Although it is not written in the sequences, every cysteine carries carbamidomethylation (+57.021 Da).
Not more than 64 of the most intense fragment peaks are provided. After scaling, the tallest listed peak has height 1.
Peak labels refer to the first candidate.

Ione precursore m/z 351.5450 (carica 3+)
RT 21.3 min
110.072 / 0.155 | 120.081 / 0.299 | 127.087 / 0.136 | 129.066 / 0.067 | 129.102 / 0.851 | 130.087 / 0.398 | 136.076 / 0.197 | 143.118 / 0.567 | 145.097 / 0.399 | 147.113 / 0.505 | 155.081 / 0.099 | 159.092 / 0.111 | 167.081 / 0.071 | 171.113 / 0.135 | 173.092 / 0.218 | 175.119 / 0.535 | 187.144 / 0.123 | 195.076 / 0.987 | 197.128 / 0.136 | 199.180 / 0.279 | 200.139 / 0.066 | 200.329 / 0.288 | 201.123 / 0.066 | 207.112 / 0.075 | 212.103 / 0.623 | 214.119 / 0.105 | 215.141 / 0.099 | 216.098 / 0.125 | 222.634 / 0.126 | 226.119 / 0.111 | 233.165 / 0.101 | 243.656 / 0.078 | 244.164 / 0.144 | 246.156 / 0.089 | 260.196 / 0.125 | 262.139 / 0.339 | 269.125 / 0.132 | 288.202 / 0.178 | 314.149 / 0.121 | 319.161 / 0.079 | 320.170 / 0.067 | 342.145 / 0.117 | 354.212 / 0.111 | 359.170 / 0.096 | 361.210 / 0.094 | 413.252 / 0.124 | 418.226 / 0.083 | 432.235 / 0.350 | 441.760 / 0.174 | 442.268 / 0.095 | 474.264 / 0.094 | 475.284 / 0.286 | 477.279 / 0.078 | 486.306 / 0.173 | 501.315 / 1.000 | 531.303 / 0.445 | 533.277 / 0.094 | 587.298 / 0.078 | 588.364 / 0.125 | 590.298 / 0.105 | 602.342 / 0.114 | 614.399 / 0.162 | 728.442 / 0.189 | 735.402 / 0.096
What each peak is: y(1) (175.12) | y(4) (501.32) | y(5) (614.40) | y(6) (728.44) | y(7)^2 (413.25) | y(8)^2 (441.76) | y(9)^2 (477.28) | b(2) (171.11) | a(2) (143.12) | a(3) (200.14) | int(AGP) (226.12) | int(GPN) (269.13)
Shortlist:
1) VAGPNIPTKR	secure, 99%
Calculated monoisotopic mass: 1051.6138 Da
Share of listed intensity explained: 24%
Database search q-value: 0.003
Residues whose order the peaks leave open: P7-K9

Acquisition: Source species: Tenebrio molitor. Conditions of this sample: material: ovary; time: 1 days post-eclosion. Peptides were generated by digestion with trypsin. Fragment spectra were generated by HCD and measured on Q Exactive HF.